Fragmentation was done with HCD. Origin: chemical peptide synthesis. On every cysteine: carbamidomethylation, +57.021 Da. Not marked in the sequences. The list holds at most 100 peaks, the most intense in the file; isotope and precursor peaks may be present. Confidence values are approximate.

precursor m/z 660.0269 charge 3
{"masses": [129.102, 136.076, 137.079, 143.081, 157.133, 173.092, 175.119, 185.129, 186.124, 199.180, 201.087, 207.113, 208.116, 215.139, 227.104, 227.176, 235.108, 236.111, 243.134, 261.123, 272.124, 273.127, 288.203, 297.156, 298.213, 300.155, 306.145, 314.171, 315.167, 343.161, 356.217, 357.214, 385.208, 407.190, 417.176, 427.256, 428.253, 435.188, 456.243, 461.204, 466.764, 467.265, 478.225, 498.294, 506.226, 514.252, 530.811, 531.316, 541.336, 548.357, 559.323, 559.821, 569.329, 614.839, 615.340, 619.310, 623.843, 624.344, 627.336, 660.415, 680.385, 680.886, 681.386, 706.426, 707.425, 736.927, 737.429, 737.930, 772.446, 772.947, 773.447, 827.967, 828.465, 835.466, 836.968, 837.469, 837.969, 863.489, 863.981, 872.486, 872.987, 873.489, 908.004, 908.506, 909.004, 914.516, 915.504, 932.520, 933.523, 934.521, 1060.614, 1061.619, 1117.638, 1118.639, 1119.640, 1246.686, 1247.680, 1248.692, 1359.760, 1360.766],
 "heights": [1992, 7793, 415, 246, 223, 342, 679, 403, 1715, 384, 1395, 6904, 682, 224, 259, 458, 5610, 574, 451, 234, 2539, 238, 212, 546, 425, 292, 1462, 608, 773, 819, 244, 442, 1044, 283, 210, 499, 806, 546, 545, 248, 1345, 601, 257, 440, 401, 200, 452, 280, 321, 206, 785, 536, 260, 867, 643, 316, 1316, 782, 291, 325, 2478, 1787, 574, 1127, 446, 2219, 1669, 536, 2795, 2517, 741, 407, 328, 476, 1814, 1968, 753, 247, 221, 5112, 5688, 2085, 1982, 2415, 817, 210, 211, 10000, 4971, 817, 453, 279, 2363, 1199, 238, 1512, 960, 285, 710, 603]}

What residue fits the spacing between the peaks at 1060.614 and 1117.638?
It works out to 57.024, which fits glycine (G) (residue mass 57.021).

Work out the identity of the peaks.
932.520: y8
136.076: immonium Y
207.113: a2
872.987: y16(2+)+i
235.108: b2
872.486: y16(2+)
933.523: y8+i
772.446: y14(2+)
272.124: int(AAE)
772.947: y14(2+)+i
680.385: y12(2+)
908.506: y17(2+)+i
1117.638: y10
736.927: y13(2+)
873.489: y16(2+)+2i
908.004: y17(2+)
837.469: y15(2+)+i
836.968: y15(2+)
680.886: y12(2+)+i
186.124: int(GK)
737.429: y13(2+)+i
1246.686: y11
306.145: b3
201.087: int(AE)
466.764: y8(2+)
623.843: y11(2+)
1118.639: y10+i
706.426: y6
385.208: int(AEAL)
1247.680: y11+i
614.839: y11-18(2+)
343.161: int(AAEA)
909.004: y17(2+)+2i
934.521: y8+2i
428.253: int(LEGK)
559.323: y10(2+)
624.344: y11(2+)+i
315.167: int(EGK)
837.969: y15(2+)+2i
773.447: y14(2+)+2i
1359.760: y12
208.116: a2+i
175.119: y1
615.340: y11-18(2+)+i
314.171: int(EAL)
1360.766: y12+i
467.265: y8(2+)+i
681.386: y12(2+)+2i
236.111: b2+i
435.188: b4
297.156: int(EGK-18)
559.821: y10(2+)+i
737.930: y13(2+)+2i
427.256: int(EALL)
835.466: y7
227.176: int(LL)
1060.614: y9
530.811: y9(2+)
243.134: int(LE)
707.425: y6+i
298.213: int(ALL)
137.079: immonium Y+i
827.967: y15-18(2+)
185.129: int(AL)
506.226: b5
199.180: int(LL-28)
173.092: int(AE-28)
828.465: y15-18(2+)+i
619.310: b6
300.155: int(LEG)
1248.692: y11+2i
407.190: a4
531.316: y9(2+)+i
1061.619: y9+i
227.104: int(PE)
863.489: y16-18(2+)
143.081: int(AA)
356.217: int(LLE)
273.127: int(AAE)+i
1119.640: y10+2i
215.139: int(LE-28)
157.133: int(AL-28)
288.203: y2
417.176: b4-18
914.516: y8-18
548.357: y4

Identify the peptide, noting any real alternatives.
YAAEALLEGKPEGTFLLR, high

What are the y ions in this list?
y1, y2, y4, y6, y7, y8, y9, y10, y11, y12, y13, y14, y15, y16 and y17.